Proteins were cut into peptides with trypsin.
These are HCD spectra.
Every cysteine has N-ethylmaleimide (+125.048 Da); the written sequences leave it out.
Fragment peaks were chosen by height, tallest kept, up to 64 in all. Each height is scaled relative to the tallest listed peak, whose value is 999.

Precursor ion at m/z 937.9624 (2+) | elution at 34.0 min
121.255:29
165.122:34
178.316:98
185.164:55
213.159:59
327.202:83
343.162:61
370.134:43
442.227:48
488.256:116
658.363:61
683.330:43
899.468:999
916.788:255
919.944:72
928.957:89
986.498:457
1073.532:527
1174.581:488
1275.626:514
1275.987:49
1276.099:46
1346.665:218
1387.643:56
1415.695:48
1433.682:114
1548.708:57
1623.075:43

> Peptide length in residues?
Number of residues: 20.

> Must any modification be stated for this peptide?
No, none to report.

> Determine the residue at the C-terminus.
R, arginine.

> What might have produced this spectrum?
VLNDSATTSSPGSAVNAGAR
ID confidence: 0.99

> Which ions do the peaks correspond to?
185.164: a2+
213.159: b2+
327.202: b3+
343.162: internal LND
442.227: b4+
488.256: y5+
658.363: y7+
683.330: b7-H2O+
899.468: y10+
928.957: precursor-H2O++
986.498: y11+
1174.581: y13+
1275.626: y14+
1346.665: y15+
1415.695: y16-H2O+
1433.682: y16+
1548.708: y17+

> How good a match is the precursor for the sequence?
Error in ppm: -1.5 (calculated m/z 937.9638).

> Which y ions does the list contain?
y5, y7, y10, y11, y13, y14, y15, y16 and y17.

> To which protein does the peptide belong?
BY PROTMAP: gi|342321222|gb|EGU13157.1| Nucleoporin [Rhodotorula glutinis ATCC 204091] (FGENESH: predicted gene_12.65, A0A0K3CK19, Rhodotorula toruloides), residues 1173 to 1192 (not unique: other genes encoding it, 1).